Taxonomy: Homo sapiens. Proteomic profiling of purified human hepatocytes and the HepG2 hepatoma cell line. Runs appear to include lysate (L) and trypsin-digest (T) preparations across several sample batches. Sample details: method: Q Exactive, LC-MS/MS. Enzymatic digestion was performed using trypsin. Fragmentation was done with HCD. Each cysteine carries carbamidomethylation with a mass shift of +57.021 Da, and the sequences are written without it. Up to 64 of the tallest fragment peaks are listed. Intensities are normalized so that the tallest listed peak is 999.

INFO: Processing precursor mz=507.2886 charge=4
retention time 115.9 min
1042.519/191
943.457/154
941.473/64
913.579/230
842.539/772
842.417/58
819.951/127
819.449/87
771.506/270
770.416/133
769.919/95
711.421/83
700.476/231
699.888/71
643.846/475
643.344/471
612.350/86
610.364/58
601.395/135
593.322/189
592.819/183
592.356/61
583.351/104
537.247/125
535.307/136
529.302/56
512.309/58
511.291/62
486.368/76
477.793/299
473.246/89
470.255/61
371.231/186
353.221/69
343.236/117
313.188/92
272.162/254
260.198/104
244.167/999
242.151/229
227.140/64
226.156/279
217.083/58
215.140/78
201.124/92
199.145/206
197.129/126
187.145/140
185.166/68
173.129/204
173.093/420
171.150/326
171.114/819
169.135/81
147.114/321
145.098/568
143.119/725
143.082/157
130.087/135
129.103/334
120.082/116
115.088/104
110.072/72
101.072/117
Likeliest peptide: TAVVVGTITDDVRVQEVPK, 0.99
Monoisotopic mass: 2025.1106 Da
Intensity explained: 48%
Bonds covered: 11 of 18
Stretches of unproven order: T1-A2, V5-T7, V12-E16
Peaks accounted for: 101.072 = imm. Q; 129.103 = y1-H2O; 130.087 = y1-NH3; 145.098 = a2; 147.114 = y1; 173.093 = b2; 226.156 = y2-H2O; 227.140 = y2-NH3; 244.167 = y2; 272.162 = b3; 343.236 = y3; 353.221 = b4-H2O; 371.231 = b4; 477.793 = y8++; 535.307 = y9++; 592.819 = y10++; 593.322 = y10++ isotope; 610.364 = b7-H2O; 643.344 = y11++; 643.846 = y11++ isotope; 699.888 = y12++; 769.919 = y14-H2O++; 770.416 = y14-NH3++; 819.449 = y15-H2O++; 819.951 = y15-H2O++ isotope